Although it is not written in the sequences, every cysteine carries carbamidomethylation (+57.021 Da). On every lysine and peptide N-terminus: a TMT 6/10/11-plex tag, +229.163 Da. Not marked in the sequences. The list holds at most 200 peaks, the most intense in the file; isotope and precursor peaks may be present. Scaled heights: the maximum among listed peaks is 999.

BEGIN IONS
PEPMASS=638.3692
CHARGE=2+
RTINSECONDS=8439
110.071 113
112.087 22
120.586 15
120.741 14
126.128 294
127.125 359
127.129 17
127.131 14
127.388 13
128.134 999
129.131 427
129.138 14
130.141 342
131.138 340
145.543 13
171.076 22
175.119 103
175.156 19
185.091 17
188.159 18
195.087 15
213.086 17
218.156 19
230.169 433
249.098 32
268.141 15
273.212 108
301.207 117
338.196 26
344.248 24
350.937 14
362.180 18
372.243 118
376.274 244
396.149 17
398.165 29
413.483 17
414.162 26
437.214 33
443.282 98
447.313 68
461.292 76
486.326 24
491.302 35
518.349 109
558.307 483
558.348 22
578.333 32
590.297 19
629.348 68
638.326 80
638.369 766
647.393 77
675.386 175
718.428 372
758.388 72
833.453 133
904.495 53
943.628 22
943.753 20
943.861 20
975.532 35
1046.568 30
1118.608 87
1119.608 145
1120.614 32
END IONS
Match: AAADAEAAK, 99%
Monoisotopic mass: 1274.7236 Da; Matched intensity: 81%; Bonds covered: 8 of 8; From protein: AAA+ ATPase domain-containing protein (CHLRE_17g747247v5, A0A2K3CS49); Position in protein: 126-134; Order not shown by the fragments: none
What each peak is:
* 126.128 = tag reporter
* 127.125 = tag reporter
* 127.129 = tag reporter
* 127.131 = tag reporter
* 128.134 = tag reporter
* 129.131 = tag reporter
* 129.138 = tag reporter
* 130.141 = tag reporter
* 131.138 = tag reporter
* 230.169 = whole tag
* 273.212 = a_1
* 301.207 = b_1
* 344.248 = a_2
* 372.243 = b_2
* 376.274 = y_1
* 443.282 = b_3
* 447.313 = y_2
* 518.349 = y_3
* 558.307 = b_4
* 629.348 = b_5
* 638.369 = parent^2+
* 647.393 = y_4
* 718.428 = y_5
* 758.388 = b_6
* 833.453 = y_6
* 904.495 = y_7
* 975.532 = y_8

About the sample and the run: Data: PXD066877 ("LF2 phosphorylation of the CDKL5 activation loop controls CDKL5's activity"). The sample material stems from Chlamydomonas reinhardtii. The sample: method: TMT 6-plex, Q Exactive Plus. The peptides come from proteins digested with trypsin. Fragmented using HCD.